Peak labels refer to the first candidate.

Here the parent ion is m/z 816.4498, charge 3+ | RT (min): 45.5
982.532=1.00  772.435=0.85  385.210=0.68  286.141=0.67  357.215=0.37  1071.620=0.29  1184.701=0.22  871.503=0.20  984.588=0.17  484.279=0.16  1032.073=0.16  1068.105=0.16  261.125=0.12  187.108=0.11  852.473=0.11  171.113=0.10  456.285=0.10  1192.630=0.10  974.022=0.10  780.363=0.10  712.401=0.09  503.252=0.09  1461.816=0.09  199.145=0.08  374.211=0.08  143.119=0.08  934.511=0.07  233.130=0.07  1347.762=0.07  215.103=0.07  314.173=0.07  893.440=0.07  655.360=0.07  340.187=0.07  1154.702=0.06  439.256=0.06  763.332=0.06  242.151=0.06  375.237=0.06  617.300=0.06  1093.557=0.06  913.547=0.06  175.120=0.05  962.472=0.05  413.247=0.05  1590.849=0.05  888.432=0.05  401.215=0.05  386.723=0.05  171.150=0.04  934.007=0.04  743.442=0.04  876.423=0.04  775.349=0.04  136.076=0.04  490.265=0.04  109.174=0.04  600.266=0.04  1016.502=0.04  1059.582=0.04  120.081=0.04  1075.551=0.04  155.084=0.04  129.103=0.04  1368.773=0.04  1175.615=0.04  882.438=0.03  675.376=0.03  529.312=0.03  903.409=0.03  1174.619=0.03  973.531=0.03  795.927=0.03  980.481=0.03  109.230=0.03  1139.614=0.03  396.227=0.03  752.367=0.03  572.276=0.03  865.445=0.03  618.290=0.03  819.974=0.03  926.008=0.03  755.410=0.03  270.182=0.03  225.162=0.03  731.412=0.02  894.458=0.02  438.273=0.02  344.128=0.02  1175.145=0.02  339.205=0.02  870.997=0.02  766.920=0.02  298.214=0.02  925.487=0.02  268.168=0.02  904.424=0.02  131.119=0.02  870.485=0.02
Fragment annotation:
m/z 175.120: y1 +R
m/z 375.237: y3 +TV
m/z 490.265: y4 +D
m/z 675.376: y6 +GK
m/z 772.435: y7 +P
m/z 386.723: y7++
m/z 871.503: y8 +V
m/z 984.588: y9 +L
m/z 1071.620: y10 +S
m/z 1184.701: y11 +L
m/z 1347.762: y12 +Y
m/z 1461.816: y13 +N
m/z 731.412: y13++
m/z 1590.849: y14 +E
m/z 795.927: y14++
m/z 852.473: y15++ +L
m/z 934.007: y16++ +Y
m/z 982.532: y17++ +P
m/z 1032.073: y18++ +V
m/z 171.113: b2 +VA
m/z 286.141: b3 +D
m/z 385.210: b4 +V
m/z 484.279: b5 +V
m/z 755.410: y7-NH3
m/z 925.487: y16-NH3++
m/z 973.531: y17-H2O++
m/z 974.022: y17-NH3++
m/z 143.119: a2
m/z 357.215: a4
m/z 456.285: a5
m/z 155.084: PG internal
m/z 171.150: VV-CO internal
m/z 187.108: DV-CO internal
m/z 199.145: VV internal
m/z 215.103: DV internal
m/z 233.130: PY-CO internal
m/z 261.125: PY internal
m/z 314.173: DVV internal
m/z 374.211: PYL internal
m/z 503.252: PYLE internal
m/z 617.300: PYLEN internal
m/z 780.363: PYLENY internal
m/z 136.076: immonium Y
m/z 934.511: y16++ isotope
Proposed peptide: VADVVPYLENYLSLVPGKDTVR (99%)
PTMs: none; Elemental formula: C112H179N27O34; Theoretical neutral mass: 2446.3108 Da; Mass error: +6.9 ppm; Share of listed intensity explained: 75%; Taxon: Nitratidesulfovibrio vulgaris
Another precursor seems to contribute: LQPMDFNGIIPGLQTGNVDVGIAGITIKPER (4+), giving b2 242.151, b3 339.205, y3 401.215, y4 529.312, y6 743.442, b8 903.409, y8 913.547

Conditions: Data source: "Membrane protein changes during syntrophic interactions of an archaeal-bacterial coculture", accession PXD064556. Species listed for the study: Nitratidesulfovibrio vulgaris str. Hildenborough and Methanococcus maripaludis S2. Sample details: material: whole cells; medium: CCMA medium, anaerobic, 37 °C; time: stationary phase. enzyme=trypsin. Run on Orbitrap Exploris 480, fragmented with HCD.